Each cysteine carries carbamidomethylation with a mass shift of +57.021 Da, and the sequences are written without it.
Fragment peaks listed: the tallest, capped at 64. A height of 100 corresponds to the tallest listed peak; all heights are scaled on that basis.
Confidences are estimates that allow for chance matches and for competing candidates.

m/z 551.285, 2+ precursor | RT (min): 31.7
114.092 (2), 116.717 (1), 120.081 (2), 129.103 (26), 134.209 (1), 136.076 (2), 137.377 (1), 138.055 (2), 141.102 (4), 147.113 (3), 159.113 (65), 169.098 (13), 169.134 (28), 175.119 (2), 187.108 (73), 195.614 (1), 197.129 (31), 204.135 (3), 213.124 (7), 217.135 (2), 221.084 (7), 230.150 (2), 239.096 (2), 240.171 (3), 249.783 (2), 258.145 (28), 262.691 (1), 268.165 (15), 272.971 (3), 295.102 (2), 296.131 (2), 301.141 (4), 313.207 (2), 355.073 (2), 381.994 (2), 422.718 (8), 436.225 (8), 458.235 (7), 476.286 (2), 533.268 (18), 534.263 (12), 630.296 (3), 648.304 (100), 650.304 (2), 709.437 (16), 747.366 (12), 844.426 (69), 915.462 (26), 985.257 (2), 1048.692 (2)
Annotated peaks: 147.113: y1; 204.135: y2; 436.225: y4; 648.304: y6; 747.366: y7; 844.426: y8; 422.718: y8^2; 915.462: y9; 458.235: y9^2; 187.108: b2; 258.145: b3; 129.103: y1-H2O; 630.296: y6-H2O; 169.098: b2-H2O; 159.113: a2; 230.150: a3; 169.134: internal PV-CO; 197.129: internal PV; 268.165: internal VAP
Top hit: SVAPVPDTMGK (confidence 99%)
PTMs: none | Elemental formula: C47H80N12O16S | Calculated monoisotopic mass: 1100.5536 Da | Intensity explained: 83% | Cleavages seen: 7 of 10 | Organism: Homo sapiens

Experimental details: The sample comes from Homo sapiens. For these spectra the fragmentation method was HCD.